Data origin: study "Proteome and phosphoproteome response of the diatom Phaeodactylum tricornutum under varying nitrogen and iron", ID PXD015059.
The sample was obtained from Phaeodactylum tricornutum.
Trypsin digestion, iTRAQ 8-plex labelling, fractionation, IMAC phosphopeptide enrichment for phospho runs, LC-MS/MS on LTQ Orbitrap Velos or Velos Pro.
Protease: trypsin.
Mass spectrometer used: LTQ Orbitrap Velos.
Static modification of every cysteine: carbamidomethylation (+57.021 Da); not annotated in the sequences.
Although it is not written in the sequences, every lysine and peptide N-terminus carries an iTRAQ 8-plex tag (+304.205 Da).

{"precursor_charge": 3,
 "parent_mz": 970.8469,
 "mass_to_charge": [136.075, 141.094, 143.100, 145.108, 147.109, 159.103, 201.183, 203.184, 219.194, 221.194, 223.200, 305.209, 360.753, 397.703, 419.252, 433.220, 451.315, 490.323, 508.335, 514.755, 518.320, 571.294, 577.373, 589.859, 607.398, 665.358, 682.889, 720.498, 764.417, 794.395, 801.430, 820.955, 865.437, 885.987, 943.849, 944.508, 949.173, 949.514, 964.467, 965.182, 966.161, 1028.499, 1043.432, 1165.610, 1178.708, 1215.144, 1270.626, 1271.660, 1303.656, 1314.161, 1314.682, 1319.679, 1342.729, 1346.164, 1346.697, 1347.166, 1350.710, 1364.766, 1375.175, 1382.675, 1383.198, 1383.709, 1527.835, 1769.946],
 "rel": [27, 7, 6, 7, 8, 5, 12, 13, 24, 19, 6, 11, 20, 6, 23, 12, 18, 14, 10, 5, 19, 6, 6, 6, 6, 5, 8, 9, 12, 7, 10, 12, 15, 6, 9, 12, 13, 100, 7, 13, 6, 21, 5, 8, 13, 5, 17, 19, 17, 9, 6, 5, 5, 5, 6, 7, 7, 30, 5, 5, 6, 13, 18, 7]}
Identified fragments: y1 +K (451.315); y3 +RI (720.498); y3^2+ (360.753); y7 (1178.708); y7^2+ (589.859); y9 +GE (1364.766); y9^2+ (682.889); y10 +Y (1527.835); y10^2+ (764.417); y11^2+ +L (820.955); y12 +E (1769.946); b1 +N (419.252); b2 +V (518.320); b3 +M(ox) (665.358); b4 +E (794.395); b5 +A (865.437); b6 +Y (1028.499); b8 +IE (1270.626); b9 +L (1383.709); a2 (490.323); precursor-64^3+ (949.514); precursor-17^3+ (965.182); imm. Y (136.075); intact tag (305.209)
Proposed sequence: NVM(ox)EAYIELYGETIEDRIK 99%
Mods: oxidation on M3
Elemental formula: C115[13C]14H208N30[15N]2O41S
Calculated monoisotopic mass: 2909.5306 Da
Mass error: -4.0 ppm
Share of listed intensity explained: 56%
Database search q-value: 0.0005
Protein: Annexin (PHATR_44109, B5Y5D4)
Protein positions: 293-311
Organism: Phaeodactylum tricornutum
Observed mass: 2909.519 Da